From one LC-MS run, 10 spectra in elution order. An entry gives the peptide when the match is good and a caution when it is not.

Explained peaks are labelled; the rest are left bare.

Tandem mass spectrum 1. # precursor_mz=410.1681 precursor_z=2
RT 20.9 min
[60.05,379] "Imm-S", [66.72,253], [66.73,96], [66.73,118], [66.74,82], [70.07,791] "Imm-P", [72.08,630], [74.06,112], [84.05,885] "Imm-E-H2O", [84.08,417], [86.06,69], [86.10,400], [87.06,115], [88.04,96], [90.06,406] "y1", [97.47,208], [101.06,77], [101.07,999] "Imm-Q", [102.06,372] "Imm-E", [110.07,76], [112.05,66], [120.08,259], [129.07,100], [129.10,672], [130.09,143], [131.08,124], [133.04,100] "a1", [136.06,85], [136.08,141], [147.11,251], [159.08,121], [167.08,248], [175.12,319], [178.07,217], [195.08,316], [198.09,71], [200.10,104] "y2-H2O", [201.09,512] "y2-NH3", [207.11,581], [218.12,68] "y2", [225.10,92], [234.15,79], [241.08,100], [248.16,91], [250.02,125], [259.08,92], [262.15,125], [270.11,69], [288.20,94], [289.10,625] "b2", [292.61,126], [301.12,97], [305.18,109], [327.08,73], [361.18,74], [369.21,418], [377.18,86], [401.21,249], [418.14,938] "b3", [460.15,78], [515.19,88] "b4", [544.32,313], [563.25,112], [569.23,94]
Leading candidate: C(cam)QEPSQA, probability 0.65; another sequence or form, probability 0.35
Measured neutral mass: 818.322 Da

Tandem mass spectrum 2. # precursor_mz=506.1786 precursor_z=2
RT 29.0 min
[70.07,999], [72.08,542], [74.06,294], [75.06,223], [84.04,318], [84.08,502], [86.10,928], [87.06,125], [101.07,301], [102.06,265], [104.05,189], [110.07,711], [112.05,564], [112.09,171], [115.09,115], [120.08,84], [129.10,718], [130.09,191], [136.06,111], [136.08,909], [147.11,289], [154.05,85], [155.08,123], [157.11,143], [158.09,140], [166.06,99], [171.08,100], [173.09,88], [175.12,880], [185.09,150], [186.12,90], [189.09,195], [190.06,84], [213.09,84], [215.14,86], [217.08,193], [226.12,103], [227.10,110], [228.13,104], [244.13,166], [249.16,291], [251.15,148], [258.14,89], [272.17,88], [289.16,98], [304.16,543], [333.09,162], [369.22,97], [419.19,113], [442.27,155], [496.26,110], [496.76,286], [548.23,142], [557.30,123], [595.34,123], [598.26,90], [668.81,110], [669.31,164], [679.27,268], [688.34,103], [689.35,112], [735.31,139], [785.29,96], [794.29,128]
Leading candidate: unassigned
Measured neutral mass: 1010.343 Da

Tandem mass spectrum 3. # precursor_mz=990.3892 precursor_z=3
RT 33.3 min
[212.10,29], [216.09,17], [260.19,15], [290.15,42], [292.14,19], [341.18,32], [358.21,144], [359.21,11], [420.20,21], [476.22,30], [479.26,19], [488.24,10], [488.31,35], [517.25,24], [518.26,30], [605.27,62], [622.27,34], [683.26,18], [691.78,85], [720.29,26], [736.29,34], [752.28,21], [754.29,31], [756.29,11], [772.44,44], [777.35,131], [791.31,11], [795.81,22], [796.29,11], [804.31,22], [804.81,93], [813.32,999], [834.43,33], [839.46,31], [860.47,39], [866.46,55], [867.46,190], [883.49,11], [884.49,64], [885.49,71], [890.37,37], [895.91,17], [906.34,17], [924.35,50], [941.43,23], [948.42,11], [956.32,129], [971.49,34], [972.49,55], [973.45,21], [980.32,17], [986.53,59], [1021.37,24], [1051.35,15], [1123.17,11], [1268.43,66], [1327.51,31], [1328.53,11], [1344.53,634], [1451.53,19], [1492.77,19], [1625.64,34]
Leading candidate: no reliable match
Measured neutral mass: 2968.146 Da

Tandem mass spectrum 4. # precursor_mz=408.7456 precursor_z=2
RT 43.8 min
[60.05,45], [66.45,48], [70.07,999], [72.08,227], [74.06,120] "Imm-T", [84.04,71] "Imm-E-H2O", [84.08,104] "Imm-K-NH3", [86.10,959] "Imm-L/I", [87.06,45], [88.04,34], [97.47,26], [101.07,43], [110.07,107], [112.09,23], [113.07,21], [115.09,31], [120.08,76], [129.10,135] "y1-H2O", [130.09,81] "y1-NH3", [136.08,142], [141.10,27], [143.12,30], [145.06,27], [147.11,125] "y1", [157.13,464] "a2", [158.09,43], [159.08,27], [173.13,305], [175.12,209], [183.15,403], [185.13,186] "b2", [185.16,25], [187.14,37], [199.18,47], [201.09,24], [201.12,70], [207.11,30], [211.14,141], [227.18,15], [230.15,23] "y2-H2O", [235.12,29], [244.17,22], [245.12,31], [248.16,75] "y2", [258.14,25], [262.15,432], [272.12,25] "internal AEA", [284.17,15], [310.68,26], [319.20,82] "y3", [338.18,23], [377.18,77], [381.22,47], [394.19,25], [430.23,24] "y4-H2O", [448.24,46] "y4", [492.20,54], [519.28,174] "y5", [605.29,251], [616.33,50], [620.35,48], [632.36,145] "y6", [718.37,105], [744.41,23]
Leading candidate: ALIAEATK, probability 0.95
Theoretical neutral mass: 815.4753 Da | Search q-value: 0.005 | Taxon: Mus musculus | Measured neutral mass: 815.477 Da

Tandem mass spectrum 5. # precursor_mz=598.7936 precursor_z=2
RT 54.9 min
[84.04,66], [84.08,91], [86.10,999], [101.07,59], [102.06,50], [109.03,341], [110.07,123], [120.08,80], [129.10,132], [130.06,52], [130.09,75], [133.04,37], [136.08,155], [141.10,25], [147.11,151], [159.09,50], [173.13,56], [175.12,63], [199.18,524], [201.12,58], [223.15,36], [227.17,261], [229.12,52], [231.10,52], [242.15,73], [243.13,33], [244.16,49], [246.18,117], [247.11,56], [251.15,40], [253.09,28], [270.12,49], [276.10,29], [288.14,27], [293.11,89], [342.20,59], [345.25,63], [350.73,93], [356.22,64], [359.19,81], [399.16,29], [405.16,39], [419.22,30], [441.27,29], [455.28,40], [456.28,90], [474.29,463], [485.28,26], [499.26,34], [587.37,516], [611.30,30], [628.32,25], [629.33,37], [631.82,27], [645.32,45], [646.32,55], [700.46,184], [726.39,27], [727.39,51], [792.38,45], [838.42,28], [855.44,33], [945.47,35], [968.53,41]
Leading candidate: none found
Measured neutral mass: 1195.573 Da

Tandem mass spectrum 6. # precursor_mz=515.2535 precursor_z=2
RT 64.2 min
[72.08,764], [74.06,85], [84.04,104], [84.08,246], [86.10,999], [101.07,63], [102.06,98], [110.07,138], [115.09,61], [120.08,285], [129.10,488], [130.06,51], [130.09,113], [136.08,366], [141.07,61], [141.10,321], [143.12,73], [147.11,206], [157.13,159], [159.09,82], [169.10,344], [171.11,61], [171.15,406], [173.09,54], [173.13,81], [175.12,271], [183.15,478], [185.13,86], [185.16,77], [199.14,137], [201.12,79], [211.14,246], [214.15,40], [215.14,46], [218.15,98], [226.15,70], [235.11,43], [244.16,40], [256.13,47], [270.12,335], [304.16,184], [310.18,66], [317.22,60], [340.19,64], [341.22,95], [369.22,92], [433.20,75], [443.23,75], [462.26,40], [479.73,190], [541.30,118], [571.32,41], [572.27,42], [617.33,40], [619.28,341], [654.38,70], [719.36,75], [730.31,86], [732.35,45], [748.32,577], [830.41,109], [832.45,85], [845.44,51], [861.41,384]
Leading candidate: no confident match
Measured neutral mass: 1028.492 Da

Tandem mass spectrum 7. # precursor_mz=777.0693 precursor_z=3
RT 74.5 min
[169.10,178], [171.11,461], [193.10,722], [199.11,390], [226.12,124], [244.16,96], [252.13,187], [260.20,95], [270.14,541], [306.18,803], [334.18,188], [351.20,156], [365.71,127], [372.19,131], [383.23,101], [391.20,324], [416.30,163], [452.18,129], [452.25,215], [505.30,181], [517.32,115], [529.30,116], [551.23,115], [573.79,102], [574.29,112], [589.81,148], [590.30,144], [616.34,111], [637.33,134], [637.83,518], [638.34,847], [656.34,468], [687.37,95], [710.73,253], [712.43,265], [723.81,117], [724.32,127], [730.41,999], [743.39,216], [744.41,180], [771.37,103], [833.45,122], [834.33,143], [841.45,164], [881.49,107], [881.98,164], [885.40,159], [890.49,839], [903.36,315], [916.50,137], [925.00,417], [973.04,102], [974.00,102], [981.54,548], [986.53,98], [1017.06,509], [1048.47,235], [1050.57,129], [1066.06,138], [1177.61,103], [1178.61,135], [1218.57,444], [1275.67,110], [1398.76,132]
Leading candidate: unknown
Measured neutral mass: 2328.186 Da

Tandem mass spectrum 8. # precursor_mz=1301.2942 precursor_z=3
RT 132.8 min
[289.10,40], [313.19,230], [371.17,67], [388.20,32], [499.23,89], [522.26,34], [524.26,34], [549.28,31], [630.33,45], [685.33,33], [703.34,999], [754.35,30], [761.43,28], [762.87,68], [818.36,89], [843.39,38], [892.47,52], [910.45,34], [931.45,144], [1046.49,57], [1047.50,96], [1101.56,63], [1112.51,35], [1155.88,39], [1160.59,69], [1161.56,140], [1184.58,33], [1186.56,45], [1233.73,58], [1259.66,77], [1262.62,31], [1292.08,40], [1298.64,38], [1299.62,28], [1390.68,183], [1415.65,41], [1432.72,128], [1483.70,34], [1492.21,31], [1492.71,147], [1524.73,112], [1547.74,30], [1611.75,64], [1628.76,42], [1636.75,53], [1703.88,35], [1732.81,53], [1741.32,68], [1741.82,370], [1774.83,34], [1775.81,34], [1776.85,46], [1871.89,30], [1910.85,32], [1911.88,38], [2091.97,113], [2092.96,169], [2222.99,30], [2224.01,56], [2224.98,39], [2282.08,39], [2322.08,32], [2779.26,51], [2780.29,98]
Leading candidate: unidentified
Measured neutral mass: 3900.861 Da

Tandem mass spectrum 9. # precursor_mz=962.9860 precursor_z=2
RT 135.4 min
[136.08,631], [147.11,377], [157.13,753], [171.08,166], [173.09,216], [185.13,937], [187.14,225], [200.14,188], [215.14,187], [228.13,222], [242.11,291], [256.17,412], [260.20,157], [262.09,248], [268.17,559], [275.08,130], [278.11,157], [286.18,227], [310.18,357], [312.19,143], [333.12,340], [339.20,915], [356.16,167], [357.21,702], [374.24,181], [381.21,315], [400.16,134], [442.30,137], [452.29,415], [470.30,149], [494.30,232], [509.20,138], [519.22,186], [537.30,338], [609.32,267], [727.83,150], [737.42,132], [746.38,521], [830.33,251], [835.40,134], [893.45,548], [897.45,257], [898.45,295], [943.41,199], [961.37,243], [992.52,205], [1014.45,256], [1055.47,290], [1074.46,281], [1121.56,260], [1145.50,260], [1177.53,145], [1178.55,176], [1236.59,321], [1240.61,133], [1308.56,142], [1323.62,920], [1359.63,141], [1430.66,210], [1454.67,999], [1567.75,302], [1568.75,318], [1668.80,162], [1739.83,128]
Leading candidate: no peptide assigned
Measured neutral mass: 1923.957 Da

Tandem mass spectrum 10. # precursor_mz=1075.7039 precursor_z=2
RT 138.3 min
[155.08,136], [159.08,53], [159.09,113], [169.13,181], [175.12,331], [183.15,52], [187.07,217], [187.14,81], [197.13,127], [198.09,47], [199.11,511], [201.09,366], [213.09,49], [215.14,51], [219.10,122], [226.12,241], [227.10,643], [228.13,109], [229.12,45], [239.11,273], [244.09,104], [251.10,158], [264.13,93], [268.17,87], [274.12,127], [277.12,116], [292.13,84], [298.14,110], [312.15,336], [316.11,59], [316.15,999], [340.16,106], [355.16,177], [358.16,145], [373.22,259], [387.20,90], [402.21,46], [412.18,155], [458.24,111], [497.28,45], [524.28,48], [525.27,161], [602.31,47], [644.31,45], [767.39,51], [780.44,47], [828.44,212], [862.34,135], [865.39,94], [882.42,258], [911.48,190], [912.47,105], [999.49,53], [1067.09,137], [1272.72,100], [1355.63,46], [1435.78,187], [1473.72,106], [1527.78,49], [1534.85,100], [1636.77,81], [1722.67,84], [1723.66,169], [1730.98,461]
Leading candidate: unknown
Measured neutral mass: 2149.393 Da

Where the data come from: Sample from Mus musculus. The sample: genotype: wild type. Peptides were generated by digestion with trypsin. Fragmentation by HCD; spectra measured on Q Exactive Plus.